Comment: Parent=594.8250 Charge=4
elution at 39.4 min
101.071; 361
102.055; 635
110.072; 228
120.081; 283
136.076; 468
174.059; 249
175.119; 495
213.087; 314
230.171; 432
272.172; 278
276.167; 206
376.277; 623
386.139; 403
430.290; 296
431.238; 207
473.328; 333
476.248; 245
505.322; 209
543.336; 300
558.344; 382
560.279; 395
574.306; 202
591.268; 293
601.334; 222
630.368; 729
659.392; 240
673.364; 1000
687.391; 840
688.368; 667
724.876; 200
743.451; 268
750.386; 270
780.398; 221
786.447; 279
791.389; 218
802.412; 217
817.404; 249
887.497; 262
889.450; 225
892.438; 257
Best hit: (tmt)-SIQEIQELDK(tmt)DDESLR
Chance of being right: 90%
Elemental formula: C95[13C]8H172N24[15N]2O37; Mass error: +5.2 ppm; Bonds covered: 5 of 15; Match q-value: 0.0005; Source protein: Rho GDP-dissociation inhibitor 1 (ARHGDIA, P52565); Protein positions: 34-49; Taxon: Homo sapiens; Order taken from the database: S1-I2, I5-Q6, E7-L15
Annotation:
101.071 immonium Q
102.055 immonium E
175.119 y1
230.171 whole tag
430.290 b2
558.344 b3
659.392 a4
687.391 b4
724.876 y10 2+
780.398 y11-NH3 2+

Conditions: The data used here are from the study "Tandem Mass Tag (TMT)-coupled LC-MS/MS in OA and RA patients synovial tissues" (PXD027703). The material is from Homo sapiens. Conditions of this sample: run type: fraction series; material: synovial tissue; mixed groups: rheumatoid arthritis pools and osteoarthritis pools; extract: high pH reversed-phase peptide fraction. Proteins were cut into peptides with trypsin. MS/MS on Q Exactive, fragmentation by HCD.